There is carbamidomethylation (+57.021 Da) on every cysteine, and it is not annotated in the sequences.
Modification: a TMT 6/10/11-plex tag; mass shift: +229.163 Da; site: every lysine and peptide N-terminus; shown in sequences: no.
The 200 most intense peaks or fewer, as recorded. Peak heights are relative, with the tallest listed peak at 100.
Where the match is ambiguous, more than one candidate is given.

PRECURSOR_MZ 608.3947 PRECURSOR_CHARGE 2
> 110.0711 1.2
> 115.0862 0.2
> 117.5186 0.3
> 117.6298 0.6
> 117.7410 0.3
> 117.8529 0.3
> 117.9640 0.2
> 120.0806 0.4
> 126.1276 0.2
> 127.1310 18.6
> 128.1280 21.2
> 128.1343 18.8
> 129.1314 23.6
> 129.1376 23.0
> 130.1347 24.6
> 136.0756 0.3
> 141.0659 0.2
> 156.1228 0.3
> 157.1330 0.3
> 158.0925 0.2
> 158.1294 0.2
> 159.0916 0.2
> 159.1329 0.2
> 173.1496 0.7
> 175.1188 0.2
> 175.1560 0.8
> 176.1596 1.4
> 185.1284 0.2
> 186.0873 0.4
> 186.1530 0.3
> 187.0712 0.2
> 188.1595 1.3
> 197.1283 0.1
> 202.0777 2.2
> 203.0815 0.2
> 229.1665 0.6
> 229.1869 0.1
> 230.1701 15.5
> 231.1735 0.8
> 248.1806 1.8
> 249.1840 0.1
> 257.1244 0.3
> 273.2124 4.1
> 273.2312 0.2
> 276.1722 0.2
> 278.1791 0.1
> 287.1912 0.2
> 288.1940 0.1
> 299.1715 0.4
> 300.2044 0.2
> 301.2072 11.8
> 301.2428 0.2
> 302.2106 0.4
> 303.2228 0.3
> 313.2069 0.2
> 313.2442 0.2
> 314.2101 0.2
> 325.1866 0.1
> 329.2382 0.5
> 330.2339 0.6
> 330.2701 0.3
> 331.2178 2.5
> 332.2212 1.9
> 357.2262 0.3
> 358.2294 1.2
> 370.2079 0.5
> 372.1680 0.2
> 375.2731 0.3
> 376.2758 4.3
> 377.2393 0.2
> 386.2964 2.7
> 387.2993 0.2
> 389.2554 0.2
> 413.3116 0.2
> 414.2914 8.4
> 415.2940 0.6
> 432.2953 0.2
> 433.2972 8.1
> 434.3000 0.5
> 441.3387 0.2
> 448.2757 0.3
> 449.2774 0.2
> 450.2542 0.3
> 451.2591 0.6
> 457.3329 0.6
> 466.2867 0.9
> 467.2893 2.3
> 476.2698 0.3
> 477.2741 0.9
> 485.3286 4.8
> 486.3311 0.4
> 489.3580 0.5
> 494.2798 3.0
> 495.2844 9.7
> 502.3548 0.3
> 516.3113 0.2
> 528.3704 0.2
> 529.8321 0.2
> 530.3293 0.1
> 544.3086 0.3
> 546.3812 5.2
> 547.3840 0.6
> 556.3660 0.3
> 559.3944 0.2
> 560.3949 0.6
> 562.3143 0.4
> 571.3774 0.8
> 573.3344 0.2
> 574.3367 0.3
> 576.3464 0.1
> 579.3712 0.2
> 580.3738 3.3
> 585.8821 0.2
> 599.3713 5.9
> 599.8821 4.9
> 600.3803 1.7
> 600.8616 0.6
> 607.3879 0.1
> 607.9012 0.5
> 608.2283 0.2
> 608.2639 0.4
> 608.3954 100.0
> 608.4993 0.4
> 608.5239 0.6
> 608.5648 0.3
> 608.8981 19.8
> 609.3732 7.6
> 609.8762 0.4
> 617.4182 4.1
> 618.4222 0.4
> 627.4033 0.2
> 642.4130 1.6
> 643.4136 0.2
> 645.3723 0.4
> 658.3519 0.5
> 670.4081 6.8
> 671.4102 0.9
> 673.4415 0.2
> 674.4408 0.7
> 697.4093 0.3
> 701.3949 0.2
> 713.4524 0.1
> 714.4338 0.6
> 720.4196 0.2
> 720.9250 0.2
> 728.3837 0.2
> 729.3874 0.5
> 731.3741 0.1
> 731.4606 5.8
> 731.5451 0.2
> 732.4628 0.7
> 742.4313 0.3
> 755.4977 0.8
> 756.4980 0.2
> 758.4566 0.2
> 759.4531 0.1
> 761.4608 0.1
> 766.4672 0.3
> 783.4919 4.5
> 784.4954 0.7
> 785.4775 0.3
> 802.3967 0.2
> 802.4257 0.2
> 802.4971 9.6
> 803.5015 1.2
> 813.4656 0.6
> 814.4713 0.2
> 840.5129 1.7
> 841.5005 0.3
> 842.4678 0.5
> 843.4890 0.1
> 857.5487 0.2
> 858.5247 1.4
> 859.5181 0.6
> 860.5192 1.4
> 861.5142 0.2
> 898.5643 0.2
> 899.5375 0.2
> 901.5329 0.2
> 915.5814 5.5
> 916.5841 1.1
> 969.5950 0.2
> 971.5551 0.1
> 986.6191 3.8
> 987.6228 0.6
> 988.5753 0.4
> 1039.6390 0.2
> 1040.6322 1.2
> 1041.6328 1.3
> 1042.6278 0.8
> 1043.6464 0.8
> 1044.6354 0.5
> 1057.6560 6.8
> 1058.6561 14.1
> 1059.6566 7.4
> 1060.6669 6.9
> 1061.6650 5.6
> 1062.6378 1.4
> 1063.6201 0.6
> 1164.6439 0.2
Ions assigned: reporter = 126.1276, reporter = 127.1310, reporter = 128.1280, reporter = 128.1343, reporter = 129.1314, reporter = 129.1376, reporter = 130.1347, int(IA-CO) = 157.1330, int(AN-CO) = 158.0925, int(IA) = 185.1284, int(AN) = 186.0873, whole tag = 230.1701, whole tag+i = 231.1735, int(ANA) = 257.1244, a1 = 273.2124, int(IAN) = 299.1715, b1 = 301.2072, b1+i = 302.2106, int(IANA) = 370.2079, y1 = 376.2758, a2 = 386.2964, a2+i = 387.2993, b2 = 414.2914, b2+i = 415.2940, y2 = 433.2972, y2+i = 434.3000, a3 = 457.3329, b3 = 485.3286, b3+i = 486.3311, y3-H2O = 528.3704, y3 = 546.3812, y3+i = 547.3840, a4 = 571.3774, b4 = 599.3713, precursor-NH3(2+) = 599.8821, precursor-NH3(2+)+i = 600.3803, precursor(2+) = 608.3954, y4 = 617.4182, y4+i = 618.4222, a5 = 642.4130, a5+i = 643.4136, b5 = 670.4081, b5+i = 671.4102, y5-NH3 = 714.4338, y5 = 731.4606, y5+i = 732.4628, a6 = 755.4977, a6+i = 756.4980, b6-NH3 = 766.4672, b6 = 783.4919, b6+i = 784.4954, y6-NH3 = 785.4775, y6 = 802.4971, y6+i = 803.5015, b7 = 840.5129, y7-NH3 = 898.5643, y7 = 915.5814, y7+i = 916.5841
Sequences that fit:
1) AIANALGK - 99%
Elemental formula: C49[13C]8H100N12[15N]2O14
Calculated mass: 1214.7753 Da
Explained intensity: 71%
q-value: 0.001
Measured neutral mass: 1214.775 Da
Order not fixed by the main ion series: none

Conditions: Organism(s): Chryseobacterium sp. P567. Recorded for this sample: strain: WX1; material: cells; time: 24 h; medium: doxycycline degradation medium. Digestion of the proteins employed trypsin. MS/MS on Orbitrap Exploris 480, fragmentation by HCD.